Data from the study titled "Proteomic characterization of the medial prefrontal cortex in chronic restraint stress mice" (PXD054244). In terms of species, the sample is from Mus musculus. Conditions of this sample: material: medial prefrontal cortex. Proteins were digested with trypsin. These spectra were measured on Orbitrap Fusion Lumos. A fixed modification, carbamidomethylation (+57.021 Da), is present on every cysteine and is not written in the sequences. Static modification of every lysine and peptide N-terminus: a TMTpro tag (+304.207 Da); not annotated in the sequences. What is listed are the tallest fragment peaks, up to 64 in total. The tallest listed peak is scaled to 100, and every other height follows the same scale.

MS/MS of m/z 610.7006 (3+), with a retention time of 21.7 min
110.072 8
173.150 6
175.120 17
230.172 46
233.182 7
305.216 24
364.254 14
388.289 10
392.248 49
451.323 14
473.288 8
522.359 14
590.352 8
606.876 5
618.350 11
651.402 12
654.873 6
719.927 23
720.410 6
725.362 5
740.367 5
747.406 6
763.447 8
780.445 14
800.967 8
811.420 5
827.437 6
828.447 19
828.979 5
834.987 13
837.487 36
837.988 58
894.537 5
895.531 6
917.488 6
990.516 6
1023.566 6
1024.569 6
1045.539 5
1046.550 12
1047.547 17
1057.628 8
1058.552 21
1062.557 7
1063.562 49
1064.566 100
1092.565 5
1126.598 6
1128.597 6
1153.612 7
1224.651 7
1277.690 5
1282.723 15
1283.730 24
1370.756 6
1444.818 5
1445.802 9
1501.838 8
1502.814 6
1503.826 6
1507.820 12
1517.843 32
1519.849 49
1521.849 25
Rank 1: SPEKEEAK
Confidence: high, 99%
Competing matches: none
Modified residues: only the fixed ones
Calculated monoisotopic mass: 1829.0716 Da
Precursor error: +4.6 ppm
Intensity explained: 20%
Cleavages seen: 6 of 7
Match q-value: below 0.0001
Protein match: Neurofilament heavy polypeptide (Nefh, P19246)
Location: 867-874
Species: Mus musculus
Annotated peaks:
110.072 8 unknown
173.150 6 unknown
175.120 17 unknown
230.172 46 unknown
233.182 7 unknown
305.216 24 whole tag
364.254 14 a1
388.289 10 unknown
392.248 49 b1
451.323 14 y1
473.288 8 unknown
522.359 14 y2
590.352 8 b5^2
606.876 5 y5^2
618.350 11 b3
651.402 12 y3
654.873 6 b6^2
719.927 23 y7^2
720.410 6 unknown
725.362 5 unknown
740.367 5 unknown
747.406 6 unknown
763.447 8 unknown
780.445 14 y4
800.967 8 unknown
811.420 5 unknown
827.437 6 unknown
828.447 19 unknown
828.979 5 unknown
834.987 13 unknown
837.487 36 unknown
837.988 58 unknown
894.537 5 unknown
895.531 6 unknown
917.488 6 unknown
990.516 6 unknown
1023.566 6 unknown
1024.569 6 unknown
1045.539 5 unknown
1046.550 12 unknown
1047.547 17 unknown
1057.628 8 unknown
1058.552 21 unknown
1062.557 7 unknown
1063.562 49 unknown
1064.566 100 unknown
1092.565 5 unknown
1126.598 6 unknown
1128.597 6 unknown
1153.612 7 unknown
1224.651 7 unknown
1277.690 5 unknown
1282.723 15 unknown
1283.730 24 unknown
1370.756 6 unknown
1444.818 5 unknown
1445.802 9 unknown
1501.838 8 unknown
1502.814 6 unknown
1503.826 6 unknown
1507.820 12 unknown
1517.843 32 unknown
1519.849 49 unknown
1521.849 25 unknown